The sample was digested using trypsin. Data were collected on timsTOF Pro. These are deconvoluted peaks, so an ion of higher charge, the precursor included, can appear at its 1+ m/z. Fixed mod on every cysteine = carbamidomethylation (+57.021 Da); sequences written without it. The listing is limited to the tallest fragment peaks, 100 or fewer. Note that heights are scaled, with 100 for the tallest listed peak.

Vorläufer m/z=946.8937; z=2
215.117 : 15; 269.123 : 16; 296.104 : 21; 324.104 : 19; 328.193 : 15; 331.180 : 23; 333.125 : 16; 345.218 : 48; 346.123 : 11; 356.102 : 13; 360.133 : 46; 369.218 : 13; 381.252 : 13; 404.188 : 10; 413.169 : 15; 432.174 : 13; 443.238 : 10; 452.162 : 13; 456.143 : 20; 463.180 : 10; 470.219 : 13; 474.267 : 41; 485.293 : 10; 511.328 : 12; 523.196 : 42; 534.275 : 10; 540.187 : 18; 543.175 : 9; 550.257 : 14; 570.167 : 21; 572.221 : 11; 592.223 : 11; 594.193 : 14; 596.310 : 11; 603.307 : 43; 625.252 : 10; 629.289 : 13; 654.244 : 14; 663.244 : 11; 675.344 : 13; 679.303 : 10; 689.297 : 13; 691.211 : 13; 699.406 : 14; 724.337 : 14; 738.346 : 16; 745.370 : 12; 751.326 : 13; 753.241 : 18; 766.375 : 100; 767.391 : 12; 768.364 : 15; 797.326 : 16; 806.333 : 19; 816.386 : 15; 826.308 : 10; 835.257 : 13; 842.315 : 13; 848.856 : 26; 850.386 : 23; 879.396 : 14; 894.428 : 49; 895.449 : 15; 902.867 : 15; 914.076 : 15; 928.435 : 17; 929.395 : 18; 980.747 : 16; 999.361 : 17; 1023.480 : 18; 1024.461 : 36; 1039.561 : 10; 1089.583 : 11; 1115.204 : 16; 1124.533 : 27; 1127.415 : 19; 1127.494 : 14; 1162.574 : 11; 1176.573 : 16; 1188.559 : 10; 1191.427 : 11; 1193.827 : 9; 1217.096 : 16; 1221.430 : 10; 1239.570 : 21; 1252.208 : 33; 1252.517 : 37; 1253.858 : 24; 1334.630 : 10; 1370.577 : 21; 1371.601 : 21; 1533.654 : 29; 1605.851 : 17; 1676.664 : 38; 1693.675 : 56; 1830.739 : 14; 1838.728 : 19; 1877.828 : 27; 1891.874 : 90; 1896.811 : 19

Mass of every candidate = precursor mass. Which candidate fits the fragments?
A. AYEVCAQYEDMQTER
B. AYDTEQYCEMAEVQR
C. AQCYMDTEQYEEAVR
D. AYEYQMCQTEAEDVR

Answer: C

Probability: 99%
Peak identities: 328.193 = y3-NH3 | 345.218 = y3 | 346.123 = int. DTE | 360.133 = b3 | 452.162 = int. QCY | 474.267 = y4 | 523.196 = b4 | 570.167 = int. CYMD | 603.307 = y5 | 654.244 = b5 | 766.375 = y6 | 894.428 = y7 | 902.867 = y14-NH3^2 | 999.361 = b8 | 1023.480 = y8 | 1124.533 = y9 | 1127.415 = b9 | 1239.570 = y10 | 1370.577 = y11 | 1533.654 = y12 | 1676.664 = y13-NH3 | 1693.675 = y13